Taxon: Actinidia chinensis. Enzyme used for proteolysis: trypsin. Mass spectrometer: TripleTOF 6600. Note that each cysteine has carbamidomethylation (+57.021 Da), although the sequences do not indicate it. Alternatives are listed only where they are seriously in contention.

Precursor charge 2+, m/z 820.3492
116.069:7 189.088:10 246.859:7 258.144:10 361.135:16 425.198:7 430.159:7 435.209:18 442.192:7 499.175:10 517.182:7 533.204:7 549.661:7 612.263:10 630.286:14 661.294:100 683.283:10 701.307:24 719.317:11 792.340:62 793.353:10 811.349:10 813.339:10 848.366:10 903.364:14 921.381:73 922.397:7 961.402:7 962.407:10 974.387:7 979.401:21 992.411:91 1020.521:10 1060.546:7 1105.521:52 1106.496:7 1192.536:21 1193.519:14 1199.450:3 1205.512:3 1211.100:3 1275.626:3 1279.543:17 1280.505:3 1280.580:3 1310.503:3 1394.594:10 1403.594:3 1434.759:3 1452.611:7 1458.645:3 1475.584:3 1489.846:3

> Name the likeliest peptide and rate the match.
{"STGDSSLAEMPECQK": "99%"}

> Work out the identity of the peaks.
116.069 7 unknown
189.088 10 b2
246.859 7 unknown
258.144 10 y2-NH3
361.135 16 b4
425.198 7 unknown
430.159 7 b5-H2O
435.209 18 y3
442.192 7 unknown
499.175 10 unknown
517.182 7 b6-H2O
533.204 7 unknown
549.661 7 unknown
612.263 10 unknown
630.286 14 unknown
661.294 100 y5
683.283 10 unknown
701.307 24 b8-H2O
719.317 11 b8
792.340 62 y6
793.353 10 unknown
811.349 10 p-H2O^2
813.339 10 unknown
848.366 10 b9
903.364 14 y7-H2O
921.381 73 y7
922.397 7 unknown
961.402 7 b10-H2O
962.407 10 unknown
974.387 7 unknown
979.401 21 b10
992.411 91 y8
1020.521 10 unknown
1060.546 7 unknown
1105.521 52 y9
1106.496 7 unknown
1192.536 21 y10
1193.519 14 unknown
1199.450 3 unknown
1205.512 3 b12
1211.100 3 unknown
1275.626 3 unknown
1279.543 17 y11
1280.505 3 unknown
1280.580 3 unknown
1310.503 3 unknown
1394.594 10 y12
1403.594 3 unknown
1434.759 3 unknown
1452.611 7 unknown
1458.645 3 unknown
1475.584 3 b14-H2O
1489.846 3 unknown

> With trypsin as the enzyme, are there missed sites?
No missed sites.

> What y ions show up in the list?
y3, y5, y6, y7, y8, y9, y10, y11 and y12.